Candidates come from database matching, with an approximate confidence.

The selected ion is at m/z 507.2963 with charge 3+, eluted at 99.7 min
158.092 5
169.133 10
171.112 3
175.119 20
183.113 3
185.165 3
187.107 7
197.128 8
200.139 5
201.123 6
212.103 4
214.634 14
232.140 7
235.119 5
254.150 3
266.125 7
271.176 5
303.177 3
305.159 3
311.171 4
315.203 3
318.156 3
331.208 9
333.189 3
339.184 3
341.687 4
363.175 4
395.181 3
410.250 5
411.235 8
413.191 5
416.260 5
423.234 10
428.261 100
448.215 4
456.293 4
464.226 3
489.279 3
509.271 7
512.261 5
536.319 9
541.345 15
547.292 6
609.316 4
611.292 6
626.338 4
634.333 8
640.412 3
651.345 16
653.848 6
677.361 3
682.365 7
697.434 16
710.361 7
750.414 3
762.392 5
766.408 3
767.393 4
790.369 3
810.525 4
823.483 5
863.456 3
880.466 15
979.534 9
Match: TPHQFVLGVIPVGR, near certain, 99%
Explained intensity: 62%
Bond coverage: 10 of 13
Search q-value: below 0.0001
Species: Ruegeria pomeroyi
Assigned peaks: 175.119 [y1+] | 232.140 [y2+] | 331.208 [y3+] | 428.261 [y4+] | 214.634 [y4++] | 541.345 [y5+] | 271.176 [y5++] | 640.412 [y6+] | 697.434 [y7+] | 810.525 [y8+] | 464.226 [b4+] | 611.292 [b5+] | 710.361 [b6+] | 880.466 [b8+] | 979.534 [b9+] | 158.092 [y1-NH3+] | 410.250 [y4-H2O+] | 411.235 [y4-NH3+] | 318.156 [b3-H2O+] | 171.112 [a2+] | 682.365 [a6+] | 235.119 [int(PH)] | 254.150 [int(PVG)] | 266.125 [int(HQ)] | 363.175 [int(PHQ)] | 413.191 [int(HQF)] | 512.261 [int(HQFV)] | 609.316 [int(PHQFV)]
Apparently also in the isolation window: VPTPNVSAVDLTFR (3+, m/z 505.94): 197.128 [b2+] | 423.234 [y3+] | 509.271 [b5+] | 536.319 [y4+] | 651.345 [y5+] | 750.414 [y6+] | 766.408 [b8+]

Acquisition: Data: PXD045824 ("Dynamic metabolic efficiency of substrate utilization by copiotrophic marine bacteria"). The study's record names Alteromonas macleodii and Ruegeria pomeroyi DSS-3. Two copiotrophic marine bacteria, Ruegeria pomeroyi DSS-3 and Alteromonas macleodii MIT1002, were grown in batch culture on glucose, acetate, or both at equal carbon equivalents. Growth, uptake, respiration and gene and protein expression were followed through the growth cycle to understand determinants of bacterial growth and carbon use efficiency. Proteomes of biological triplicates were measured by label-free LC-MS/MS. Sample conditions: strain: DSS-3; material: cells; medium: acetate. Proteins were proteolysed with trypsin. Measured on Orbitrap Fusion.